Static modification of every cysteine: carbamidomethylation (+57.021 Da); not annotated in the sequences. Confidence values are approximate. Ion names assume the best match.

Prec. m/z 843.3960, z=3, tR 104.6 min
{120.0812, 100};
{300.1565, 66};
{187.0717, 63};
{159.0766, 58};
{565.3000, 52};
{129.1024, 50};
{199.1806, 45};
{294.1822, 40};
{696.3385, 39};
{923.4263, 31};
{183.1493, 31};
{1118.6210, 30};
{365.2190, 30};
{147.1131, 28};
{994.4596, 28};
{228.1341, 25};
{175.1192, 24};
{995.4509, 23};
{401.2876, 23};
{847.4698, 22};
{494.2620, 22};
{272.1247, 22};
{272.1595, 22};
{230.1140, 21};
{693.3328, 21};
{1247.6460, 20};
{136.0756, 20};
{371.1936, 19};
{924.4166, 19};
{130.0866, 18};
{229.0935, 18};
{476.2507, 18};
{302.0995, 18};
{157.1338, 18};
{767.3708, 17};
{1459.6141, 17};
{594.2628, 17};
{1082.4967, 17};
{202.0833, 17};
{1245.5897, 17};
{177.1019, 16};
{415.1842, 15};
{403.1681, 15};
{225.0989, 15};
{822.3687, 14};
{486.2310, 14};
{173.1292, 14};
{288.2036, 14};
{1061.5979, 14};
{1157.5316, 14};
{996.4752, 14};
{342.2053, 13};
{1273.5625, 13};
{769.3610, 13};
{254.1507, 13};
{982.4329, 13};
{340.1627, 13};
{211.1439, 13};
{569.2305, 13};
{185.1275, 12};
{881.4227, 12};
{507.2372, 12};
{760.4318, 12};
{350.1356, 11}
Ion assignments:
147.11	y_1 +K
294.18	y_2 +F
365.22	y_3 +A
494.26	y_4 +E
565.30	y_5 +A
696.34	y_6 +M
767.37	y_7 +A
881.42	y_8 +N
1082.50	y_10 +SN
187.07	b_2 +DA
300.16	b_3 +I
371.19	b_4 +A
129.10	y_1-H2O
130.09	y_1-NH3
476.25	y_4-H2O
340.16	y_6-NH3^2
159.08	a_2
272.16	a_3
157.13	internal-AI-CO
185.13	internal-AI
202.08	internal-SN
229.09	internal-NN
272.12	internal-AEA
403.17	internal-AMAE
486.23	internal-NNKE
120.08	imm(F)
Peptide call: DAIASVNNKEEAGFSNNAMAEAFK (secure, 99%)
Formula: C107H166N30O39S | Monoisotopic mass: 2527.1649 Da | Explained intensity: 53% | Backbone bonds with an ion: 12 of 23 | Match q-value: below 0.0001 | Species: Proteus mirabilis | Neutral mass: 2527.166 Da | Residues whose order the peaks leave open: D1-A2, S5-F14, S15-N16

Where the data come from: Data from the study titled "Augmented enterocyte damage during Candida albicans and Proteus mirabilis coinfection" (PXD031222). Organisms in this study: Candida albicans and Proteus mirabilis HI4320. Sample conditions: strain: HI4320; medium: KBM cell culture medium; treatment: none (unconditioned medium); time: 5 h. Digestion was done with trypsin. The instrument in this experiment was Q Exactive HF.